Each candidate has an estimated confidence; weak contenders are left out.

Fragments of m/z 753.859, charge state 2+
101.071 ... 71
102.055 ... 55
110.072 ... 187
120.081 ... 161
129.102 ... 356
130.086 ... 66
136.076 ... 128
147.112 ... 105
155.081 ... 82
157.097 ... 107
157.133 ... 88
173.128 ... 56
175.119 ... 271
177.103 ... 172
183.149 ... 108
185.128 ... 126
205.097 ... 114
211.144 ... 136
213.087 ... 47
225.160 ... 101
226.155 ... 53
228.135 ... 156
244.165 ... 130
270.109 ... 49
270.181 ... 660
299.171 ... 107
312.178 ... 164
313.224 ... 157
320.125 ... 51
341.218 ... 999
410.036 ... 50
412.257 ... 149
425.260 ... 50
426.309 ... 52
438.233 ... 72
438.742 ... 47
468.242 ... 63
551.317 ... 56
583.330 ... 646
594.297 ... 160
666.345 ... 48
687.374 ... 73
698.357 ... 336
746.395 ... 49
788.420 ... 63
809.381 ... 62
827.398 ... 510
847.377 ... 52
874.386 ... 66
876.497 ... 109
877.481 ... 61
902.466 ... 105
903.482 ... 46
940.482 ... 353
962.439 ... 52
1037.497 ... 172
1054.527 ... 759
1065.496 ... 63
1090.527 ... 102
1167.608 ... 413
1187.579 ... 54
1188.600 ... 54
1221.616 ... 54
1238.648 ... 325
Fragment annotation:
- 101.071: Imm-Q
- 120.081: Imm-F
- 129.102: y1-H2O
- 130.086: y1-NH3
- 147.112: y1
- 177.103: a2
- 205.097: b2
- 226.155: y2-H2O
- 244.165: y2
- 270.109: DPG internal
- 320.125: b3
- 341.218: y3
- 412.257: y4
- 594.297: y11++
- 687.374: y6
- 788.420: y7
- 902.466: y8
- 1090.527: y10
- 1187.579: y11
Likeliest peptide: GFDPGMNTFQAPPK, probability 99%
Mods: none
Probable co-eluting peptide: GVIALNLEDGTIHR [z=2] - b2 157.097, y1 175.119, b3 270.181, y2 312.178, y3 425.260, y5 583.330, y6 698.357, y7 827.398, y8 940.482, y9 1054.527, y10 1167.608, y11 1238.648

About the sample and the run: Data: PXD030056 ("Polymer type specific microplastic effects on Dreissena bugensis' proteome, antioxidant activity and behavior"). The sample material stems from Dreissena rostriformis bugensis. Sample details: material: digestive gland. Protein digestion was performed with trypsin. Acquired on Q Exactive HF-X.